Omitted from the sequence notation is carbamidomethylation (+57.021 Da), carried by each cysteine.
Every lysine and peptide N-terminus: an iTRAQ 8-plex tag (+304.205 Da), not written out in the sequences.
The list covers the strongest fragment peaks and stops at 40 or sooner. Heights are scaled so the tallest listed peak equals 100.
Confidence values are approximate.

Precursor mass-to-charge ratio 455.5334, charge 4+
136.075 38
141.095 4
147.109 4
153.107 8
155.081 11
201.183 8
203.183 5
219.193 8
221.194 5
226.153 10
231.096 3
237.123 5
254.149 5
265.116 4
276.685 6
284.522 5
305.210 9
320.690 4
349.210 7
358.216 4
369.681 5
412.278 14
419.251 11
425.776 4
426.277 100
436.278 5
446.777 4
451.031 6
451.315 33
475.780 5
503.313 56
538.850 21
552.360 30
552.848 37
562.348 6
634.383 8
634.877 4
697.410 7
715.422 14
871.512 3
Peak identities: y1 (451.32) | y2 (552.36) | y2++ (276.69) | y3 (715.42) | y3++ (358.22) | y5 (871.51) | b1 (419.25) | b2++ (426.28) | b4++ (503.31) | b5++ (552.85) | b6++ (634.38) | y3-H2O (697.41) | y3-H2O++ (349.21) | y6-H2O++ (475.78) | precursor-H2O++++ (451.03) | int PG (155.08) | int YT-CO (237.12) | int PGV (254.15) | int YT (265.12) | Y immonium (136.08) | intact tag (305.21)
ID: NKPGVYTK - firm, 99%
PTMs: only the fixed ones
Chemical formula: C62[13C]21H139N20[15N]3O21
Calculated monoisotopic mass: 1818.1131 Da
Precursor error: -4.7 ppm
Neutral mass: 1818.104 Da

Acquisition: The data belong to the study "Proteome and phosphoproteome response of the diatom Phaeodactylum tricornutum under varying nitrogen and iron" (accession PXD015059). The analysed material came from Phaeodactylum tricornutum. The sample: material: cells. Protease: trypsin. The data come from LTQ Orbitrap Velos.